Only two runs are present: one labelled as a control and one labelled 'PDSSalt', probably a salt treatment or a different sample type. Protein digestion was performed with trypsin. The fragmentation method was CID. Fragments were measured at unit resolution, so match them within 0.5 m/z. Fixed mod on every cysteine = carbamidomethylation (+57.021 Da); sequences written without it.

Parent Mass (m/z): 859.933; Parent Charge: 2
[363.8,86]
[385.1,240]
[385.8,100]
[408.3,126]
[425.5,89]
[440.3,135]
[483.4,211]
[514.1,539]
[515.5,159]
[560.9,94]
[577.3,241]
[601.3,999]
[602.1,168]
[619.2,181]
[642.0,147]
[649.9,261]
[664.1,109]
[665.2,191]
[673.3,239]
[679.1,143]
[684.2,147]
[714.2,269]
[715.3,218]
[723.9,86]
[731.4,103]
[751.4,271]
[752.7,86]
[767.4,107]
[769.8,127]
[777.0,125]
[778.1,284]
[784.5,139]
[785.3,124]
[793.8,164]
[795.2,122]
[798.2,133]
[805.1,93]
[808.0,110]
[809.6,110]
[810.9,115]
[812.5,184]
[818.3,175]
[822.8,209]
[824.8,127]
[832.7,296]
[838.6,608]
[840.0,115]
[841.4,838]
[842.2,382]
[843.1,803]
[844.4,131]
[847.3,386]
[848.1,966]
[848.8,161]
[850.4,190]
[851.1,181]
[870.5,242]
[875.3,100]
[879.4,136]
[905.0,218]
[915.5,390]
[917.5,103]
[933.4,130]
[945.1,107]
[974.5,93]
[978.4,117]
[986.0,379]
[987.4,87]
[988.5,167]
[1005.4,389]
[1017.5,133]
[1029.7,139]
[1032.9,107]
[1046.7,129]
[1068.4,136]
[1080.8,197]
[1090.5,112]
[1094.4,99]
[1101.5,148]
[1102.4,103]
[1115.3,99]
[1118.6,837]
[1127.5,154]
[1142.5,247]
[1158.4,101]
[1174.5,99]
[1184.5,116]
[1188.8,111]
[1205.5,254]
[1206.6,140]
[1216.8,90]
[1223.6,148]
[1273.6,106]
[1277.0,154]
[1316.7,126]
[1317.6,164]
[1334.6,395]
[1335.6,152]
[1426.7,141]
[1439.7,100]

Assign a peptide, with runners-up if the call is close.
DANFELDSLISEPLR, probability 99%

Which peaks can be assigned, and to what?
mz,ion
385.1,y3
514.1,y4
601.3,y5
714.2,y6
1029.7,y9
515.5,y9++
1142.5,y10
577.3,b5
1005.4,b9
1118.6,b10
1205.5,b11
1334.6,b12
673.3,b6-NH3
875.3,b8-NH3
987.4,b9-H2O
988.5,b9-NH3
1101.5,b10-NH3
851.1,prec-H2O++
602.1,y5 isotope
1102.4,b10-NH3 isotope
1206.6,b11 isotope
1335.6,b12 isotope